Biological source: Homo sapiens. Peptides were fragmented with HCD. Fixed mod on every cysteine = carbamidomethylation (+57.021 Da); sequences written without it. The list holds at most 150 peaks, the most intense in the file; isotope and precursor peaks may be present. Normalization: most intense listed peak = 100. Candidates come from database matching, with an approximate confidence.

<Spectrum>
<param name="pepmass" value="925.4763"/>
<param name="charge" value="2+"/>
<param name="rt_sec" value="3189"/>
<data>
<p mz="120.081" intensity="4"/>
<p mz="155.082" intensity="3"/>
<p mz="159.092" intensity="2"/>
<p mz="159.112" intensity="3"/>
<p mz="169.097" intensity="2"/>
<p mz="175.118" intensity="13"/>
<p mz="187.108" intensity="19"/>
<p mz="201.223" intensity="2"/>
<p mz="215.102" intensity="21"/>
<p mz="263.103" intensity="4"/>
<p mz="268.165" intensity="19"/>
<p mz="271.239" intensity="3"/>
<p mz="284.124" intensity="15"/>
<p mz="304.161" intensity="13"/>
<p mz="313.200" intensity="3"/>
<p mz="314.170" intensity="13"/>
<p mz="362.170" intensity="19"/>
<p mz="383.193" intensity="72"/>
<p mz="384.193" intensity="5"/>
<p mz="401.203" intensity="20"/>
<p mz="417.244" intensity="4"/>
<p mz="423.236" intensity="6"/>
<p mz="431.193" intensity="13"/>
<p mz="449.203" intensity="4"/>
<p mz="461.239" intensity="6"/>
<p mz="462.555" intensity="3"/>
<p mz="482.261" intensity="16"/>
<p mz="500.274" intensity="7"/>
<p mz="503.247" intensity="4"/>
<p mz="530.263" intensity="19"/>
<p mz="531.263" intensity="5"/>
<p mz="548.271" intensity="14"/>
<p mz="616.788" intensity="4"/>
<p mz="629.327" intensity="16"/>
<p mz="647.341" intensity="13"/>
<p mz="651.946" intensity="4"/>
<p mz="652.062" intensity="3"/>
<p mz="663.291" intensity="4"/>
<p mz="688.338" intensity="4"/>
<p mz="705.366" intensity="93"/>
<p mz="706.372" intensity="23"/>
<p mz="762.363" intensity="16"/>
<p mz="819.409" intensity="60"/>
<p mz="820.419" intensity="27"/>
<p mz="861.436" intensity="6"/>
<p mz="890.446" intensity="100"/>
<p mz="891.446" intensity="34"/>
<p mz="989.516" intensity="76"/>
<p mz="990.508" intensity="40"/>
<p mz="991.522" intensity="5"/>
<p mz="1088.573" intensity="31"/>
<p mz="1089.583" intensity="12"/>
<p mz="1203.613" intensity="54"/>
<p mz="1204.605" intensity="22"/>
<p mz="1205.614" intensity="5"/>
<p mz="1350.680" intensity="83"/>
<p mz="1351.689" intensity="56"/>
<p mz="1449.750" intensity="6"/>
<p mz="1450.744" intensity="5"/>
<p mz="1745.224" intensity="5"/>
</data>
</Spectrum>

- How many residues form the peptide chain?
  Peptide length = 17 residues.

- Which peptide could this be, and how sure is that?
  VDVSVFDVVANPGQTFR (confident)

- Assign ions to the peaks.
  120.081 (immonium F), 155.082 (int(PG)), 175.118 (y1), 187.108 (a2), 215.102 (b2), 263.103 (int(FD)), 314.170 (b3), 362.170 (int(VFD)), 383.193 (b4-H2O), 384.193 (b4-H2O isotope), 401.203 (b4), 423.236 (y3), 449.203 (int(SVFD)), 461.239 (int(VFDV)), 482.261 (b5-H2O), 500.274 (b5), 629.327 (b6-H2O), 647.341 (b6), 688.338 (y6-NH3), 705.366 (y6), 706.372 (y6 isotope), 762.363 (b7), 819.409 (y7), 820.419 (y7 isotope), 861.436 (b8), 890.446 (y8), 891.446 (y8 isotope), 989.516 (y9), 1088.573 (y10), 1089.583 (y10 isotope), 1203.613 (y11), 1350.680 (y12), 1351.689 (y12 isotope), 1449.750 (y13), 1450.744 (y13 isotope)

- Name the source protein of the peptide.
  Hyaluronidase-1 (HYAL1, Q12794), residues 51 to 67.

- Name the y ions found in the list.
  y1, y3, y6, y7, y8, y9, y10, y11, y12 and y13.

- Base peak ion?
  The peak at m/z 890.446 belongs to y8, i.e. the last 8 residues (ANPGQTFR), charge 1+.